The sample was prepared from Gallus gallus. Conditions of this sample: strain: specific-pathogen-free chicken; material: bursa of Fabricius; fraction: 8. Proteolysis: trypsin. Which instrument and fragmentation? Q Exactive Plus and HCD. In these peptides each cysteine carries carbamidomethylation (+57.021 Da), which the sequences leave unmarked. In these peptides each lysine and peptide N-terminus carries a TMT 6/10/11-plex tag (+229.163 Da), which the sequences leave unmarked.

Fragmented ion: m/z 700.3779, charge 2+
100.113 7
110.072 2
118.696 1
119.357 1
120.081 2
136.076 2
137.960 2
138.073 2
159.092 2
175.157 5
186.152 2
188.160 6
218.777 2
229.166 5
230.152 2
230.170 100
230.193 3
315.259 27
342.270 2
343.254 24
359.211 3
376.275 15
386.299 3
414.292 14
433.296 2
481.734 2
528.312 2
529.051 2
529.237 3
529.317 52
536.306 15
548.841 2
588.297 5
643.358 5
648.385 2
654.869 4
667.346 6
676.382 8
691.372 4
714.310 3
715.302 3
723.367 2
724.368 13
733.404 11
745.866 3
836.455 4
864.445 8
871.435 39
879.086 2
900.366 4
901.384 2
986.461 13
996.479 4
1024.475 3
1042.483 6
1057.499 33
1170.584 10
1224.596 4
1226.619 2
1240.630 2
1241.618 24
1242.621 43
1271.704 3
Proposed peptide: IADFGMCK - very likely, 90%; alternatively LADFGMCK - long shot, 10%
These differ only by I and L, which have the same mass.
Chemical formula: C56[13C]8H104N12[15N]2O16S2
Theoretical neutral mass: 1398.7405 Da
Mass error: +0.5 ppm
Matched intensity: 67%
Bonds covered: 7 of 7
Neutral mass: 1398.741 Da
Stretches of unproven order: none
Matched peaks, taking the likeliest candidate: cleaved tag at 230.170 | b3 at 529.317 | y5 at 871.435 | y7 at 1057.499 | a1 at 315.259 | b1 at 343.254 | y2 at 536.306 | y1 at 376.275 | b2 at 414.292 | y4 at 724.368 | y6 at 986.461 | b5 at 733.404 | b4 at 676.382 | b6 at 864.445 | y3 at 667.346 | parent-18^2 at 691.372 | a6 at 836.455 | a7 at 996.479 | b7 at 1024.475 | a2 at 386.299 | immonium F at 120.081